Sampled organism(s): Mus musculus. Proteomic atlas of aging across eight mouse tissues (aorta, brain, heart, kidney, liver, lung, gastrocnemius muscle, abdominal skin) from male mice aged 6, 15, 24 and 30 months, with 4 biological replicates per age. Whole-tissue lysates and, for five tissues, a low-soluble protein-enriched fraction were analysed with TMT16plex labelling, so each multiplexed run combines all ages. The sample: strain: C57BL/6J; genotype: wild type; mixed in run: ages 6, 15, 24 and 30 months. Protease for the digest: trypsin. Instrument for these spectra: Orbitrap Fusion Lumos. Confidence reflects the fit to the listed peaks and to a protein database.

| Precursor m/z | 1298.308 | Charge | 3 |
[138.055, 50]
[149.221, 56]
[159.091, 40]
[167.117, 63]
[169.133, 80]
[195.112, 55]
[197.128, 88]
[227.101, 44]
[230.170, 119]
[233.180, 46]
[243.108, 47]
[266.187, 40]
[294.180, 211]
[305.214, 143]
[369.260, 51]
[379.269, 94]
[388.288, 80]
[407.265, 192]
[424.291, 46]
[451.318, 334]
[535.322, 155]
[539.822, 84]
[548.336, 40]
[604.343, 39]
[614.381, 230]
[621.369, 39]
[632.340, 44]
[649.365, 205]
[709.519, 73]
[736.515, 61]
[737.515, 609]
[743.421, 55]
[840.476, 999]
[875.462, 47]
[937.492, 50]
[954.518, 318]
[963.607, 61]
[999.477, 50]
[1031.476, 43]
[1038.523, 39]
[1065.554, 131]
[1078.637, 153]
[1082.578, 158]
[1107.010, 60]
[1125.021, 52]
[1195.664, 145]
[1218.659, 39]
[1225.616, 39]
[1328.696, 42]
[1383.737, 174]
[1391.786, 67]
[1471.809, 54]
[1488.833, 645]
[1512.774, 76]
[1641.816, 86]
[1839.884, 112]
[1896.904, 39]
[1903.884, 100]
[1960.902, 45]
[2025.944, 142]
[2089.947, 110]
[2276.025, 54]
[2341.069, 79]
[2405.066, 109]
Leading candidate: [TMTpro]-K[TMTpro]PEDW[Trp->Kynurenin]DEEM[Oxidation]DGEWEPPVIQNPEYK[TMTpro]
How sure: 90%
Modified residues: a TMTpro tag on the N-terminus, a TMTpro tag on K1, oxidation to kynurenine on W5, oxidation on M9 and a TMTpro tag on K24 | Calculated monoisotopic mass: 3891.8971 Da | Explained intensity: 85% | Bonds covered: 19 of 23 | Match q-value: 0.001 | Species: Mus musculus | Measured neutral mass: 3891.902 Da | Order taken from the database: P2-E3, W5-D6, M9-D10, P16-V17
Labelled peaks: 159.091 is imm. W; 167.117 is internal PP-CO; 169.133 is internal PV-CO; 195.112 is internal PP; 197.128 is internal PV; 227.101 is internal PE; 243.108 is internal QN; 294.180 is internal PPV; 305.214 is cleaved tag; 369.260 is b1++; 407.265 is internal PPVI; 451.318 is y1; 535.322 is internal PPVIQ; 539.822 is b4++; 614.381 is y2; 649.365 is internal PPVIQN; 709.519 is a1; 737.515 is b1; 743.421 is y3; 840.476 is y4; 937.492 is y5-NH3; 954.518 is y5; 963.607 is b3; 1065.554 is y6-NH3; 1078.637 is b4; 1082.578 is y6; 1195.664 is y7; 1383.737 is b6; 1391.786 is y9; 1471.809 is y10-NH3; 1488.833 is y10; 1512.774 is b7; 1641.816 is b8; 1839.884 is b10-CH4SO; 1896.904 is b11-CH4SO; 1903.884 is b10; 1960.902 is b11; 2025.944 is b12-CH4SO; 2089.947 is b12; 2276.025 is b13; 2341.069 is b14-CH4SO; 2405.066 is b14